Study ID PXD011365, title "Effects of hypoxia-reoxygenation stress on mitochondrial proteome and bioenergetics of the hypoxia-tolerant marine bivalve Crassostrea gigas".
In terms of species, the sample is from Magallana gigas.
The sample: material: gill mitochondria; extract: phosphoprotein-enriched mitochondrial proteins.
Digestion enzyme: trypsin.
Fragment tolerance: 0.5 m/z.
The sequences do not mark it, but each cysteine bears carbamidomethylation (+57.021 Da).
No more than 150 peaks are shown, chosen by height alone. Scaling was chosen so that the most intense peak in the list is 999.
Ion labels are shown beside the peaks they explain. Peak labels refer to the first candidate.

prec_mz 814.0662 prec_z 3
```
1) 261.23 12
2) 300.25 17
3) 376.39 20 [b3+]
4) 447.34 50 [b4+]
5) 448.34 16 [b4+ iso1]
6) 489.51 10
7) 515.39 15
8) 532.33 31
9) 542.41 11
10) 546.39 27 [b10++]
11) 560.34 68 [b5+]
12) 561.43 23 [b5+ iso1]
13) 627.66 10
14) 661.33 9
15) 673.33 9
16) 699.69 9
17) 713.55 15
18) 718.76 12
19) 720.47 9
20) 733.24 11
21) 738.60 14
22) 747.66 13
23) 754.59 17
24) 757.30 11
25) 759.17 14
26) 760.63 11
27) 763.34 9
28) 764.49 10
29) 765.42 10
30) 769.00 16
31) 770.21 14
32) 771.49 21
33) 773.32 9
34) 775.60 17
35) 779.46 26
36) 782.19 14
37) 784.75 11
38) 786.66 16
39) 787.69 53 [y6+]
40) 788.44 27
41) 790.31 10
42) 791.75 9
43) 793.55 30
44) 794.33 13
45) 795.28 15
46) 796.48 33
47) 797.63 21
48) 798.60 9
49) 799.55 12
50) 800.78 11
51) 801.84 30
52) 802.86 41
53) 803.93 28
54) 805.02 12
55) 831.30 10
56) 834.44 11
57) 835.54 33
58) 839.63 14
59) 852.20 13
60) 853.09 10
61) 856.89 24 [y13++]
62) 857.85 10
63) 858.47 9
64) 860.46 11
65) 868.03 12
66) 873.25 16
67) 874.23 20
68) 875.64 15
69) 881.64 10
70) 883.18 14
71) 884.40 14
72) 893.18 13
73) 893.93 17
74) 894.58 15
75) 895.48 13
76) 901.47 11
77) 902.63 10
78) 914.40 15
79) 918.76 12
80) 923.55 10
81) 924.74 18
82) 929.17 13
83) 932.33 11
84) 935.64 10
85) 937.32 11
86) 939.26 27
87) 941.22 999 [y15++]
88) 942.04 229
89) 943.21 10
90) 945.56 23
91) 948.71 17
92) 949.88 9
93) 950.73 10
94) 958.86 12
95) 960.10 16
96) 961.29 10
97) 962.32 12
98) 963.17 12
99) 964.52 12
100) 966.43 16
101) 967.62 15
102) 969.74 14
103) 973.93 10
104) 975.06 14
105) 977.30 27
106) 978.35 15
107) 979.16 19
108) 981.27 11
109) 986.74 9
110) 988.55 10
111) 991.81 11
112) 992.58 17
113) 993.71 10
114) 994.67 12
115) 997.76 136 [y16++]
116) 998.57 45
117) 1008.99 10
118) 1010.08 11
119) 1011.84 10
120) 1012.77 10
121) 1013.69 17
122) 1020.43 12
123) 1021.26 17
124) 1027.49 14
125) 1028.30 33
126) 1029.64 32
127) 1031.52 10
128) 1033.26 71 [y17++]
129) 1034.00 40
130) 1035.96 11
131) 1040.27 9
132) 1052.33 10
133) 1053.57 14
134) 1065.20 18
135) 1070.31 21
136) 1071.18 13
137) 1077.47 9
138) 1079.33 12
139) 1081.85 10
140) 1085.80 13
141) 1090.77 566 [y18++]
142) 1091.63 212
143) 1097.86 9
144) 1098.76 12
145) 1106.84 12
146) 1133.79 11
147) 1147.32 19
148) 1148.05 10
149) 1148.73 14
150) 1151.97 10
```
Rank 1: FIDALPAYEAHFYDEIEQLR 99%
Molecular formula: C114H162N26O34
Monoisotopic mass: 2439.1747 Da
Precursor error: +0.9 ppm
Matched intensity: 46%
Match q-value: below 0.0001
Measured neutral mass: 2439.177 Da
Order not shown by the fragments: F1-I2, P6-A7, Y8-A10, H11-D14, E15-R20